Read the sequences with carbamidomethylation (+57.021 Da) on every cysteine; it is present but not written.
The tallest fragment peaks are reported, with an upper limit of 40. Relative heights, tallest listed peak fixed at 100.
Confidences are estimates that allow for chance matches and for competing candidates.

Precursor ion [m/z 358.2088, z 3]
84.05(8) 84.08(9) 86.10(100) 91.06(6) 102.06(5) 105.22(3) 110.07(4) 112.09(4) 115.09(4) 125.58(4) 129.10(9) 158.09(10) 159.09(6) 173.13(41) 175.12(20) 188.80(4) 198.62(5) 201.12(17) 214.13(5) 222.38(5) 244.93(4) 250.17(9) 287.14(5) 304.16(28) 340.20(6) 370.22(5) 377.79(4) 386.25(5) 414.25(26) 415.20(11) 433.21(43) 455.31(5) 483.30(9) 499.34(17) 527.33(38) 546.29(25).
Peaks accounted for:
y1	175.12
y2	304.16
y3	433.21
y4	546.29
b2	214.13
b4	414.25
b5	527.33
y1-NH3	158.09
y2-NH3	287.14
y3-H2O	415.20
b4-H2O(2+)	198.62
a4	386.25
a5	499.34
internal VT-CO	173.13
internal VT	201.12
Imm-E-H2O	84.05
Imm-L/I	86.10
Imm-E	102.06
Imm-R-NH3	112.09
Top hit: GRVTLLEER - 0.99
Formula: C45H81N15O15
Error: +0.9 ppm
Matched intensity: 81%
Cleavages seen: 6 of 8
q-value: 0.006
Neutral mass: 1071.605 Da
Residues the ladder does not order: G1-R2, V3-T4

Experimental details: Organisms in this study: Leishmania tarentolae and Trypanosoma cruzi cruzi. Digestion of the proteins employed trypsin. Instrument of acquisition: Q Exactive.